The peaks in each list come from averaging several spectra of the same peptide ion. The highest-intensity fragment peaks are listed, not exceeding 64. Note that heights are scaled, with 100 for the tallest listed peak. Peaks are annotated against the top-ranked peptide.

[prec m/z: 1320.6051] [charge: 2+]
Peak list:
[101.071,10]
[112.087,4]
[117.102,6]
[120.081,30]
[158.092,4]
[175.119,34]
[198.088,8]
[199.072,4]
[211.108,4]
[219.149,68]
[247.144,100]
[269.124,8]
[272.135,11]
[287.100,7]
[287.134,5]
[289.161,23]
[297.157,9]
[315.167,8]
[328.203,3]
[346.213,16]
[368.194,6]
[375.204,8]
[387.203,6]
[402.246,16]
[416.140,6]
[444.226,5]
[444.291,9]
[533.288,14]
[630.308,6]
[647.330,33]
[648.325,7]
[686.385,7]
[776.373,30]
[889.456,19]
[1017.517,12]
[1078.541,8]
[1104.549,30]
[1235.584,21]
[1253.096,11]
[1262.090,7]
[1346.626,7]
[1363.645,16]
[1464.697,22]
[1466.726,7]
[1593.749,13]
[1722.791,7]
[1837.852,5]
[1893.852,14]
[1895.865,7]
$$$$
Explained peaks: 101.071 = Imm-Q | 112.087 = Imm-R-NH3 | 120.081 = Imm-F | 158.092 = y1-NH3 | 175.119 = y1 | 219.149 = a2 | 247.144 = b2 | 269.124 = int. QSA-H2O | 272.135 = y2-NH3 | 287.100 = int. N(+0.98)GN | 287.134 = int. QSA | 289.161 = y2 | 297.157 = int. VQS-H2O | 315.167 = int. VQS | 328.203 = b3-H2O | 346.213 = b3 | 375.204 = int. FVQ | 402.246 = y3 | 416.140 = int. N(+0.98)GNE | 533.288 = y4 | 630.308 = y5-NH3 | 647.330 = y5 | 648.325 = y5 isotope | 776.373 = y6 | 889.456 = y7 | 1017.517 = y8 | 1104.549 = y9 | 1235.584 = y10 | 1346.626 = y11-NH3 | 1363.645 = y11 | 1464.697 = y12 | 1593.749 = y13 | 1722.791 = y14 | 1893.852 = y16
Peptide call: VFVQSAN(+0.98)GNEETQMSQIENMINR 95%
Chemical formula: C108H174N32O41S2; Calculated mass: 2639.1956 Da; From protein: D-xylose-binding periplasmic protein (xylF, P37387)

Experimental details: Sampled organism(s): Escherichia coli. Fragmentation mode: HCD.